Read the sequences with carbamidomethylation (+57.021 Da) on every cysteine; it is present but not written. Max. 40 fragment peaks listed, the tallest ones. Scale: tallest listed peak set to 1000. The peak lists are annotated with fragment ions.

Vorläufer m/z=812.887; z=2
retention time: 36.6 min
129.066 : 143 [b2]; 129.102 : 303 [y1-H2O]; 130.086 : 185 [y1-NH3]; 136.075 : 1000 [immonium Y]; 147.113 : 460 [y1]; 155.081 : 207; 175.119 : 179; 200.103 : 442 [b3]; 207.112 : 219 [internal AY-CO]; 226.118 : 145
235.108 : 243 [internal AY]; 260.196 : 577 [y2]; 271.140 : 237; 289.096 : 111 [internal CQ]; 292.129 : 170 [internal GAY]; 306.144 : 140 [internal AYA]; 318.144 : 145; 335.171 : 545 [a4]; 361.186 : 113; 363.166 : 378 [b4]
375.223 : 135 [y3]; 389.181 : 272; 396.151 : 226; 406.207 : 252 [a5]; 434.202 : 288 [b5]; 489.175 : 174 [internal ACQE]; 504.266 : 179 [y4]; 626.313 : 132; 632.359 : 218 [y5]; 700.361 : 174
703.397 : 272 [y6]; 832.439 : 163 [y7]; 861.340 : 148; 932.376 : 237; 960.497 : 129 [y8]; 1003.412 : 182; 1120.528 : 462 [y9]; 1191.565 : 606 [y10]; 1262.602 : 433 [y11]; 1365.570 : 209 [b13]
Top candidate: AGAYAACQEAKEDIK, 99%
Modifications: only the fixed ones | Calculated mass: 1623.7563 Da | Share of listed intensity explained: 78% | Cleavages seen: 13 of 14 | Protein: E3 ubiquitin-protein ligase UBR1 (UBR1, Q8IWV7) | Protein positions: 273-287

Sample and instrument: The sample material stems from Homo sapiens. Conditions of this sample: clinical group: histologically normal; time: adult; material: gallbladder; extract: basic reversed-phase peptide fractionation; method: basic reversed-phase fractionation, LTQ Orbitrap Elite; fraction: 12. Cleavage enzyme: trypsin. Fragmentation technique: HCD.